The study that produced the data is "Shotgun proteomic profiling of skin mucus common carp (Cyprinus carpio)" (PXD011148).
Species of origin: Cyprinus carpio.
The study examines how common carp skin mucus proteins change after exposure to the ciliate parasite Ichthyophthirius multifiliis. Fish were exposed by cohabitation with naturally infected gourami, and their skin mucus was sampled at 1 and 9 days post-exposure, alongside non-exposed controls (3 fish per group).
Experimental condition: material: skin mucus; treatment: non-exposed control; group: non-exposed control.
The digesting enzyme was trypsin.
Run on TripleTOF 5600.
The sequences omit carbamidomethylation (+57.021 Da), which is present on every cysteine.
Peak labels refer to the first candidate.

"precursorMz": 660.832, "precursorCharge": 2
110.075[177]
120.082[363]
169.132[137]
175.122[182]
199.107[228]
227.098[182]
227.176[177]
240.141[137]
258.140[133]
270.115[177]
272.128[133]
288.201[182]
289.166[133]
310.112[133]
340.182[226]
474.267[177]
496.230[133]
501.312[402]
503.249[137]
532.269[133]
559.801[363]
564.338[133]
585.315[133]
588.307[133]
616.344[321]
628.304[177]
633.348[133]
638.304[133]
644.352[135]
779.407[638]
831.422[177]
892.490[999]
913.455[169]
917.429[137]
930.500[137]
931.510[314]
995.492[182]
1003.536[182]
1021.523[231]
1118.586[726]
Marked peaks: 289.166 -> y2 +NR, 501.312 -> y4 +LV, 616.344 -> y5 +D, 779.407 -> y6 +Y, 892.490 -> y7 +L, 1021.523 -> y8 +E, 1118.586 -> y9 +P, 559.801 -> y9^2, 1003.536 -> y8-H2O, 503.249 -> int. PELY
Proposed sequence: AMPELYDLVNR
How sure: 99%
PTMs: none
Calculated mass: 1319.6544 Da
Explained intensity: 45%
Precursor neutral mass: 1319.649 Da